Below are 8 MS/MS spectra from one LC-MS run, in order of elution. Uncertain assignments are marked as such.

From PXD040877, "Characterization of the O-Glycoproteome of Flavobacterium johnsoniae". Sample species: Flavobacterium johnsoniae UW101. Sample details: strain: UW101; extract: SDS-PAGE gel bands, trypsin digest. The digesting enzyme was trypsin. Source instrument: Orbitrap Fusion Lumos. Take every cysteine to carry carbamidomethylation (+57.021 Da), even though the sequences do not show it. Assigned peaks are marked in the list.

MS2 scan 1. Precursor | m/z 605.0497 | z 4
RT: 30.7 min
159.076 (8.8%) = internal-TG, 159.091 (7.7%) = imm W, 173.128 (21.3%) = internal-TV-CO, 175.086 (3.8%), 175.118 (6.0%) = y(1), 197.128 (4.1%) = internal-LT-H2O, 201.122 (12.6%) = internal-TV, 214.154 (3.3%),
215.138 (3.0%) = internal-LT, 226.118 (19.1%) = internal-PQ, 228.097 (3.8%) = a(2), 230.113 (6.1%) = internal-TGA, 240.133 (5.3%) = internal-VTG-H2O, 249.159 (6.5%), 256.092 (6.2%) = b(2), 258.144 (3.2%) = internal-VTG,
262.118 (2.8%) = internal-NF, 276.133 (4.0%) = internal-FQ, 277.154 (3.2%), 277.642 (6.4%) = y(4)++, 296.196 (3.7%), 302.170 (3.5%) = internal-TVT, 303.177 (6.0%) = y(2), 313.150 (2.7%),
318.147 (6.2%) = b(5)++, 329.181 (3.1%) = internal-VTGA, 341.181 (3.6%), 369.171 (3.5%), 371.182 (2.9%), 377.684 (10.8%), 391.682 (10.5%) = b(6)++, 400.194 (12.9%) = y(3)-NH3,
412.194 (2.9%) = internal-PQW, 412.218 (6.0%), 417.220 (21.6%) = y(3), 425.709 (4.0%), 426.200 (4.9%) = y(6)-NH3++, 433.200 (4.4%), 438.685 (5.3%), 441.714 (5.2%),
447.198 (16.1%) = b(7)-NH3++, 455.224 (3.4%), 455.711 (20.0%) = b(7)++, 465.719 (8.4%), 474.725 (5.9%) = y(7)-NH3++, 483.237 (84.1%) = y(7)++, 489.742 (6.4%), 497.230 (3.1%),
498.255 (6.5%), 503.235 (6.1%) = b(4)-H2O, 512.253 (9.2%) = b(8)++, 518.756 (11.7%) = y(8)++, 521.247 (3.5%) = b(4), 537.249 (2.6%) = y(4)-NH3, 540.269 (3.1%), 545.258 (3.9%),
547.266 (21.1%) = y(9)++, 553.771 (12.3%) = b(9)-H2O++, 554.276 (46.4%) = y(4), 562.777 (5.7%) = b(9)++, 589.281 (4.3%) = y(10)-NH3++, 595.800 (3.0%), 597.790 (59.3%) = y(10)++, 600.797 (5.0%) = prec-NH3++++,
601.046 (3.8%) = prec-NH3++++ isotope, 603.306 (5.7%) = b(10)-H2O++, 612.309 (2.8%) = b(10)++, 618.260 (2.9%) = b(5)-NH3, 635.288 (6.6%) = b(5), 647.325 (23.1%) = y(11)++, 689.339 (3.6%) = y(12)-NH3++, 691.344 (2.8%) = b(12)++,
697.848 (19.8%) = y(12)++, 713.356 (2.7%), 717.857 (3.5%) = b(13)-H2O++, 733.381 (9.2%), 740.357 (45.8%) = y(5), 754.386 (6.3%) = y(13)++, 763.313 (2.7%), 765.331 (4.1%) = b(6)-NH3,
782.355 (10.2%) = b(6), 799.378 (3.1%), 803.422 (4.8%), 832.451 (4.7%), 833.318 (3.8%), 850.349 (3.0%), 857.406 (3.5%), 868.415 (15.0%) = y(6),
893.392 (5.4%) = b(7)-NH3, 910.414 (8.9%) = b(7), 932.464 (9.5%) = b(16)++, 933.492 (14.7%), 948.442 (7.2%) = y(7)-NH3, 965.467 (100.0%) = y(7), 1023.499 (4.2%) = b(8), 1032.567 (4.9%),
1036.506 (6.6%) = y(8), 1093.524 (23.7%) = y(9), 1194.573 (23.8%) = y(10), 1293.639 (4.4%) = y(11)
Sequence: [+26.0157]-NDKHNFQLTVTGAPQWHNQR
Match confidence: good
Runners-up: none found
Backbone bonds with an ion: 17 of 19
From protein: SusC-like TonB-dependent receptor (Fjoh_0736, A5FLZ8)
Species: Flavobacterium johnsoniae

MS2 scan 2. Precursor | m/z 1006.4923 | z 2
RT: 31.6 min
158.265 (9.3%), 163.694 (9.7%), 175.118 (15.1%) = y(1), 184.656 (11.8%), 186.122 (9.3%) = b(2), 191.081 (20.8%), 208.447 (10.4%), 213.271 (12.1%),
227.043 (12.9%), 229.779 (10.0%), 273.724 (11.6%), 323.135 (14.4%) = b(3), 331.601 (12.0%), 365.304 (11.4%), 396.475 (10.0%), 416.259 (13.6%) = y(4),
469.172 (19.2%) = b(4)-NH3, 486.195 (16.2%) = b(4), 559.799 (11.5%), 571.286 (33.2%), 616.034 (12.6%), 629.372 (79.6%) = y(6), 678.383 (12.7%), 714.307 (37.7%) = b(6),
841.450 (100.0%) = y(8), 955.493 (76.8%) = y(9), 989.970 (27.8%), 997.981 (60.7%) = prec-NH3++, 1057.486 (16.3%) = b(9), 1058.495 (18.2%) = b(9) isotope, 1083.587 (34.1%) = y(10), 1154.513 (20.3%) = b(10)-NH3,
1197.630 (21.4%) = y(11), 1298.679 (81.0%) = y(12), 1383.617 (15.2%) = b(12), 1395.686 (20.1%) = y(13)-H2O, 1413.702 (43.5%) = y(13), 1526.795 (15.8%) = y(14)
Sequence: KGDYLDTNKNPDVNLGAR plus a sodium ion in place of a proton (+21.982 Da), site not determined
Match confidence: good
Runners-up: none found
From protein: RagB/SusD domain protein (Fjoh_4815, A5FAF6)
Species: Flavobacterium johnsoniae

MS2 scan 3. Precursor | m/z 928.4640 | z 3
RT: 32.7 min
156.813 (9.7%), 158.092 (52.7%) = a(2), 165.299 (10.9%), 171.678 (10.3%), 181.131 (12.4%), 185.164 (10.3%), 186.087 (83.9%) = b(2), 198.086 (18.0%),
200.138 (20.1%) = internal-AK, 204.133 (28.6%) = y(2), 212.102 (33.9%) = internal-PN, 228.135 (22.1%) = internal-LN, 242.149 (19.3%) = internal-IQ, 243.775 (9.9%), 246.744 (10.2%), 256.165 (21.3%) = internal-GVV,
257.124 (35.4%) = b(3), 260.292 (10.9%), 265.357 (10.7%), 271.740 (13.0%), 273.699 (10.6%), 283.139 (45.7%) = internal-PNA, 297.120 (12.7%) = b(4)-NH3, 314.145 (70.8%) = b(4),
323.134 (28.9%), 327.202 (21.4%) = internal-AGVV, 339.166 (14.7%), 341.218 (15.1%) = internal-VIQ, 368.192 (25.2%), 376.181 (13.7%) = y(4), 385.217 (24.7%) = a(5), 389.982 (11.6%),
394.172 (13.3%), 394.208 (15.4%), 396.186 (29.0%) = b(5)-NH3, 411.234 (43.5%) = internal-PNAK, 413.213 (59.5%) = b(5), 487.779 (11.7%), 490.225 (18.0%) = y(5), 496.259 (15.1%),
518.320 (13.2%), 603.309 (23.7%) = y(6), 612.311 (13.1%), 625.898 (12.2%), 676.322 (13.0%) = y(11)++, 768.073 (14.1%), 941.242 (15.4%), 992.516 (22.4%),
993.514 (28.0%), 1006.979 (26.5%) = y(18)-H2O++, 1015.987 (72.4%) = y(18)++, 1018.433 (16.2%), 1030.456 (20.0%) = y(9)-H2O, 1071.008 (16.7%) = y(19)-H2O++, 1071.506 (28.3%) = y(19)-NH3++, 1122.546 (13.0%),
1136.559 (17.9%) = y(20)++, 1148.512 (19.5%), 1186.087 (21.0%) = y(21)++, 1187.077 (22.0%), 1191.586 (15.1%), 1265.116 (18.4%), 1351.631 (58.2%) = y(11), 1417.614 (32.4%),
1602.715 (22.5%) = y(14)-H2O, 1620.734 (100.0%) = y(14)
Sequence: NAAGVVIQPNAKPGDFRW[+15.9949]QDLNGDGK
Match confidence: speculative
Runners-up: none found

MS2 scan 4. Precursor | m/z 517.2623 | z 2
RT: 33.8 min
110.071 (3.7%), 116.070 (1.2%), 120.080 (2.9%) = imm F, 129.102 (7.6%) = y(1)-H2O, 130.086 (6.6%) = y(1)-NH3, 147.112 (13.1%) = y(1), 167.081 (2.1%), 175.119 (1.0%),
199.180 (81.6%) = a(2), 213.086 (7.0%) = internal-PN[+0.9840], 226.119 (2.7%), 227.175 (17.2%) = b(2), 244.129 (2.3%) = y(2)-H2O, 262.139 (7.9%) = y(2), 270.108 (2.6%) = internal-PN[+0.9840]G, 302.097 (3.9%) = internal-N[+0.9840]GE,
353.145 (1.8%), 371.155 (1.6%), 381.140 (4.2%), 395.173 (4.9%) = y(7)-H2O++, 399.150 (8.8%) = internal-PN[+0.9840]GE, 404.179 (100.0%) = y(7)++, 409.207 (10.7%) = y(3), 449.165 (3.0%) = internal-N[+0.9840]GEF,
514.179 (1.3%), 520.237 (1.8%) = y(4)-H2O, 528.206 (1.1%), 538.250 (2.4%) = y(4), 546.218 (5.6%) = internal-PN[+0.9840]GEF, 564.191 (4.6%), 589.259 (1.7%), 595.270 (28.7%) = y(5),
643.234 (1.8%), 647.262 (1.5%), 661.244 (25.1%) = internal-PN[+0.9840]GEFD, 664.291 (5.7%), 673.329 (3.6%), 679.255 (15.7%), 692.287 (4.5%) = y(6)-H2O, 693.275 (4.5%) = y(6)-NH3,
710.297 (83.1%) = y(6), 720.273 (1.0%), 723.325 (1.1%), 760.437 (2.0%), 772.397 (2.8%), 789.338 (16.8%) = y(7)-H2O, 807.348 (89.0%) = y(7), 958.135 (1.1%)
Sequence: LLPN[+0.9840]GEFDK
Match confidence: firm
Runners-up: none found
Backbone bonds with an ion: 7 of 8
From protein: TonB-dependent siderophore receptor (Fjoh_4221, A5FC34)
Species: Flavobacterium johnsoniae

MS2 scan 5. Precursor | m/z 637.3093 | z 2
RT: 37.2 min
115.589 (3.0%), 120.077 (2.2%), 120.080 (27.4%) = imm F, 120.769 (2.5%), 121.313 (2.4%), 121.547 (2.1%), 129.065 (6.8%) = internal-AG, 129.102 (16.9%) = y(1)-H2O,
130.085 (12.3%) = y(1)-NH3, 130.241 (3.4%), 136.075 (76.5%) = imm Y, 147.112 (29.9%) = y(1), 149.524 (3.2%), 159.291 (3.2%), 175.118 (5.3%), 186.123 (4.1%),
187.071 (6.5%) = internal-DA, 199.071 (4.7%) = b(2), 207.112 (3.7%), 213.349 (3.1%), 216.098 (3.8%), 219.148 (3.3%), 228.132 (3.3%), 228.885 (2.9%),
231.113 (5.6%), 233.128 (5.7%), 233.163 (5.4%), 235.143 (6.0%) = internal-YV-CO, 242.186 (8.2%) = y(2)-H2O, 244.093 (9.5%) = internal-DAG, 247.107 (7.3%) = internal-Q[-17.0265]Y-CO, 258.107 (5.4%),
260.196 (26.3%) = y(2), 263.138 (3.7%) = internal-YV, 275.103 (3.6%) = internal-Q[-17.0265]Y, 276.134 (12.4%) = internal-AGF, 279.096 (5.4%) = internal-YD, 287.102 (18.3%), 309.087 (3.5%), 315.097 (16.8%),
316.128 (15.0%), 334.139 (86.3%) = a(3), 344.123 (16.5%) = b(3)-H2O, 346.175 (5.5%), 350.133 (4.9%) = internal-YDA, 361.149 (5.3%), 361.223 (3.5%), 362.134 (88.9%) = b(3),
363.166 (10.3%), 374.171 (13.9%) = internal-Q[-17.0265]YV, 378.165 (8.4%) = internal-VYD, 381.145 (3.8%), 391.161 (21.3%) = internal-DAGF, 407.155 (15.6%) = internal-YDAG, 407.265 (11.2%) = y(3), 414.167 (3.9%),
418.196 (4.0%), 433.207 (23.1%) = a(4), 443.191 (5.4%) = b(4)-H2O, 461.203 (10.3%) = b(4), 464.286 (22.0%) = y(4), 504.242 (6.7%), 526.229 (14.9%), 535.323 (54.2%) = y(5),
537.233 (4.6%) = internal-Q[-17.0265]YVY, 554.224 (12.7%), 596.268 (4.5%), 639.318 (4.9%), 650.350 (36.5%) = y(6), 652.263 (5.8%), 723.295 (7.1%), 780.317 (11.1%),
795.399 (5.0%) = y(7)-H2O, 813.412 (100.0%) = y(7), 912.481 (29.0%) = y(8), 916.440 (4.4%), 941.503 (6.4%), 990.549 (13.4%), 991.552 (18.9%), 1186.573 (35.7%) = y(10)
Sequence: SQ[-17.0265]YVYDAGFIK
Match confidence: fair
Runners-up: none found

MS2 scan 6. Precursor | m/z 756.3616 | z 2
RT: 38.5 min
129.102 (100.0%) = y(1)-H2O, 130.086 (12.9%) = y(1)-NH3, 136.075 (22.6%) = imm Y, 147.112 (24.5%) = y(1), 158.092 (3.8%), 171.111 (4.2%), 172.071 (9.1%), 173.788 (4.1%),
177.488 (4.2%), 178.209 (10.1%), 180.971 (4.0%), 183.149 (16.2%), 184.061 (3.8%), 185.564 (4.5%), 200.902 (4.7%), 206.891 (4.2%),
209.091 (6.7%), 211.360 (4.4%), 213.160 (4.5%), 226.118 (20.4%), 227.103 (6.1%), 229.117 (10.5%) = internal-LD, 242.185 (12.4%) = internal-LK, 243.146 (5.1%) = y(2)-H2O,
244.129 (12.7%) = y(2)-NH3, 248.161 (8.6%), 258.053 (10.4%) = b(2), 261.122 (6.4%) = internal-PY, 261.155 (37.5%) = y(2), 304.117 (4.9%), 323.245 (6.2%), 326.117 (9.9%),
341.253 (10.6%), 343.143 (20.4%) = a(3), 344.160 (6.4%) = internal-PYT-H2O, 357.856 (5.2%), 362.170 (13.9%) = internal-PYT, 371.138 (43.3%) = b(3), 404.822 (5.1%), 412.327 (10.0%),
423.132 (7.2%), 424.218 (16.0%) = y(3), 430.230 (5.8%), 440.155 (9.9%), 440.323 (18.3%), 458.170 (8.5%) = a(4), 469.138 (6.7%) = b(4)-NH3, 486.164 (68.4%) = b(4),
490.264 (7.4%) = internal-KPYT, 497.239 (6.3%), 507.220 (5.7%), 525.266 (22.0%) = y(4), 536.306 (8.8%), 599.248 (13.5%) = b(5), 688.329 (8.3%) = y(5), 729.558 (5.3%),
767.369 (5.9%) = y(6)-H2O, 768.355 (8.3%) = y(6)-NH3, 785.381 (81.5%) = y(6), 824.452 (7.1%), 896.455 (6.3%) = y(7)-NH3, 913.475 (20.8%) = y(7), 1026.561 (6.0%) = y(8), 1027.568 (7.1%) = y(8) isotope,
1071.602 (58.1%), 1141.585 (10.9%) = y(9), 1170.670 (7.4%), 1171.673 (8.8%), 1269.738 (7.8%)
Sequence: CN[-17.0265]LDLKPYTYNK
Match confidence: fair
Runners-up: none found

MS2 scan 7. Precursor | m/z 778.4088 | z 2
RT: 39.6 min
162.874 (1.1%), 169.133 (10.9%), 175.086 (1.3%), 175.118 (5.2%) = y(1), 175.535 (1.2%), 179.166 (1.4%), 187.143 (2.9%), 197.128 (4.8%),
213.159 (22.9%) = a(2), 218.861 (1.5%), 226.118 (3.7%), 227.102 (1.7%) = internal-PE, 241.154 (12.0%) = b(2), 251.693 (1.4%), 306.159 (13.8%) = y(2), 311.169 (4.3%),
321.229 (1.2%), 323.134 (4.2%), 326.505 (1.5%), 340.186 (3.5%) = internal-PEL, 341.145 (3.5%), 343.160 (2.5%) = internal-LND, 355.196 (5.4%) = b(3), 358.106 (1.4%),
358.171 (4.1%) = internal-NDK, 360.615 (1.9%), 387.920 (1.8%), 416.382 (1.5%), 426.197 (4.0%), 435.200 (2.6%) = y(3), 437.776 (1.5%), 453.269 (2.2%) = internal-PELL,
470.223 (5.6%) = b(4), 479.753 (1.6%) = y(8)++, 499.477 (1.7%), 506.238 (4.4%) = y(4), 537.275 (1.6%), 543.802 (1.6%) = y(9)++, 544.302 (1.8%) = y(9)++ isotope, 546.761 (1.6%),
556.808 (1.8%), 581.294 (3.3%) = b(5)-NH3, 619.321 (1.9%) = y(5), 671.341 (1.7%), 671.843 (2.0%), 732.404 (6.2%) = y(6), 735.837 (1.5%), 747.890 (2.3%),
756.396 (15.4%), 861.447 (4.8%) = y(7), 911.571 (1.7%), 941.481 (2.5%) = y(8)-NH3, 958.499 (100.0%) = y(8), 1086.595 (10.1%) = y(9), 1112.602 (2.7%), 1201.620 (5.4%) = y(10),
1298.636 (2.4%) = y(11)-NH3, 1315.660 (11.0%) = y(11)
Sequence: [+26.0157]-TLNDKPELLAEMR
Match confidence: good
Runners-up: none found
Backbone bonds with an ion: 11 of 12
From protein: Probable malate:quinone oxidoreductase (mqo, A5FGX2)
Species: Flavobacterium johnsoniae

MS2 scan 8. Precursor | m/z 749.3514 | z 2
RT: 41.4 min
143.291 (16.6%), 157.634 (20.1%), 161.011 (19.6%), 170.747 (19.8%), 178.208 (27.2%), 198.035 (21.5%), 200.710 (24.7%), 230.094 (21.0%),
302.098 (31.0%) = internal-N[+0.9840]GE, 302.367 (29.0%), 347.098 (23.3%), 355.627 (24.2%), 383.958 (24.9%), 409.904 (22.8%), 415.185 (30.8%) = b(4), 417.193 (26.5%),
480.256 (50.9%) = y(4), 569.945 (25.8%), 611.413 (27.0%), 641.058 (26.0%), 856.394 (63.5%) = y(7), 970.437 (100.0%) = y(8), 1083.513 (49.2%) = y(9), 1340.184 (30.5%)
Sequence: IN[+0.9840]GELNFNDTGFR
Match confidence: fair
Runners-up: none found